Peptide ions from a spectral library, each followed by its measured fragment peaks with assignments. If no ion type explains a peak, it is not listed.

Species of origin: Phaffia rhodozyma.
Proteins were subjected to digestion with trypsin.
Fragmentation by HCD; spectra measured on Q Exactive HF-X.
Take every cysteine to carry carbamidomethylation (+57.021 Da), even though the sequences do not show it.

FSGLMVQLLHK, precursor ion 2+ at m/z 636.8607
[
1125.645 <0.228> <y10>
1038.612 <0.411> <y9>
981.590 <0.096> <y8>
868.507 <0.753> <y7>
737.466 <0.636> <y6>
627.850 <0.039> <precursor-H2O²⁺>
621.372 <0.124> <y5-NH3>
563.324 <0.174> <y10²⁺>
536.253 <0.060> <b5>
519.809 <0.124> <y9²⁺>
510.340 <0.195> <y4>
508.259 <0.061> <a5>
491.300 <0.052> <y8²⁺>
472.259 <0.078> <internal LMVQ>
434.757 <0.090> <y7²⁺>
405.213 <0.163> <b4>
397.255 <0.195> <y3>
389.185 <0.081> <internal SGLM>
377.218 <0.410> <a4>
359.174 <0.071> <internal MVQ>
341.218 <0.046> <internal VQL>
302.153 <0.062> <internal GLM>
292.129 <0.427> <b3>
284.171 <0.560> <y2>
274.118 <0.625> <b3-H2O>
266.161 <0.256> <y2-H2O>
258.145 <0.179> <internal SGL>
251.150 <0.095> <internal LH>
235.108 <0.374> <b2>
217.097 <0.139> <b2-H2O>
207.113 <0.584> <a2>
171.113 <0.043> <internal GL>
147.113 <0.161> <y1>
143.118 <0.105> <internal GL-CO>
130.086 <0.095> <y1-NH3>
129.102 <0.098> <y1-H2O>
120.081 <1.000> <immonium F>
110.071 <0.117> <immonium H>
]
Match probability: 0.99

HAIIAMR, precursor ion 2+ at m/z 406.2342
[
674.402 <0.830> <y6>
603.365 <0.790> <y5>
506.309 <0.048> <b5>
490.281 <0.249> <y4>
473.255 <0.025> <y4-NH3>
435.271 <0.034> <b4>
397.229 <0.067> <precursor-H2O²⁺>
377.196 <0.085> <y3>
369.250 <0.029> <internal AIIA>
360.170 <0.089> <y3-NH3>
322.187 <0.104> <b3>
306.159 <0.020> <y2>
304.177 <0.142> <b3-H2O>
298.212 <0.064> <internal AII>
289.133 <0.076> <y2-NH3>
227.175 <0.019> <internal II>
209.103 <0.684> <b2>
203.085 <0.018> <internal AM>
199.180 <0.016> <internal II-CO>
185.128 <0.033> <internal AI>
181.108 <0.390> <a2>
175.119 <0.264> <y1>
175.090 <0.016> <internal AM-CO>
158.092 <0.066> <y1-NH3>
112.087 <0.025> <immonium R-NH3>
110.072 <1.000> <immonium H>
]
Match probability: 0.99

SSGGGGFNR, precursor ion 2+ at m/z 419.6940
[
751.348 <0.061> <y8>
664.316 <1.000> <y7>
607.294 <0.315> <y6>
550.273 <0.238> <y5>
493.252 <0.131> <y4>
436.231 <0.059> <y3>
289.162 <0.072> <y2>
272.135 <0.061> <y2-NH3>
214.082 <0.130> <b3-H2O>
202.082 <0.060> <internal SGG>
175.119 <0.364> <y1>
175.071 <0.280> <b2>
158.093 <0.058> <y1-NH3>
157.061 <0.108> <b2-H2O>
147.076 <0.474> <a2>
120.081 <0.110> <immonium F>
]
Match probability: 0.99

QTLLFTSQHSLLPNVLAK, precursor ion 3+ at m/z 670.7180
[
954.598 <0.343> <y9>
777.936 <0.511> <y14²⁺>
754.482 <0.232> <y7>
704.400 <0.361> <b6>
664.714 <0.239> <precursor-H2O³⁺>
641.397 <0.710> <y6>
546.333 <0.325> <y10²⁺>
438.270 <0.315> <b4-H2O>
343.197 <0.307> <b3>
331.233 <0.298> <y3>
326.171 <0.386> <b3-NH3>
325.186 <0.618> <b3-H2O>
311.171 <0.300> <internal PNV>
230.114 <0.289> <b2>
218.150 <0.376> <y2>
213.087 <0.275> <b2-NH3>
212.103 <0.601> <b2-H2O>
200.139 <0.278> <y2-H2O>
147.113 <1.000> <y1>
130.086 <0.460> <y1-NH3>
129.102 <0.634> <y1-H2O>
120.081 <0.946> <immonium F>
110.072 <0.542> <immonium H>
]
Match probability: 0.99

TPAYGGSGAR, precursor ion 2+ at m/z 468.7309
[
835.405 <0.093> <y9>
738.352 <0.881> <y8>
667.315 <0.989> <y7>
504.252 <1.000> <y6>
487.225 <0.029> <y6-NH3>
459.724 <0.030> <precursor-H2O²⁺>
447.231 <0.162> <y5>
433.209 <0.037> <b4>
418.206 <0.467> <y9²⁺>
405.213 <0.074> <a4>
390.210 <0.269> <y4>
334.162 <0.037> <y7²⁺>
332.160 <0.081> <internal PAY>
270.145 <0.375> <b3>
252.134 <0.129> <b3-H2O>
235.107 <0.047> <internal AY>
207.113 <0.159> <internal AY-CO>
199.108 <0.436> <b2>
181.097 <0.047> <b2-H2O>
175.119 <0.114> <y1>
171.113 <0.428> <a2>
169.097 <0.418> <internal PA>
158.092 <0.090> <y1-NH3>
141.102 <0.314> <internal PA-CO>
136.076 <0.177> <immonium Y>
]
Match probability: 0.99

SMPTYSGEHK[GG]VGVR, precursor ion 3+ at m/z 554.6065
[
1245.632 <0.114> <y10>
1082.566 <0.272> <y9>
995.538 <0.171> <y8>
938.516 <0.085> <y7>
809.473 <0.227> <y6>
722.370 <0.878> <y12²⁺>
713.372 <0.106> <y12-H2O²⁺>
673.843 <0.825> <y11²⁺>
672.414 <0.245> <y5>
664.839 <0.168> <y11-H2O²⁺>
623.319 <0.955> <y10²⁺>
614.317 <0.098> <y10-H2O²⁺>
541.788 <0.523> <y9²⁺>
498.272 <0.138> <y8²⁺>
481.916 <0.836> <y12³⁺>
430.277 <0.358> <y4>
405.241 <0.151> <y6²⁺>
331.209 <0.293> <y3>
219.080 <0.243> <b2>
199.108 <0.368> <internal PT>
191.085 <1.000> <a2>
181.097 <0.221> <internal PT-H2O>
175.119 <0.378> <y1>
171.113 <0.445> <internal PT-CO>
136.076 <0.212> <immonium Y>
110.072 <0.190> <immonium H>
]
Match probability: 0.99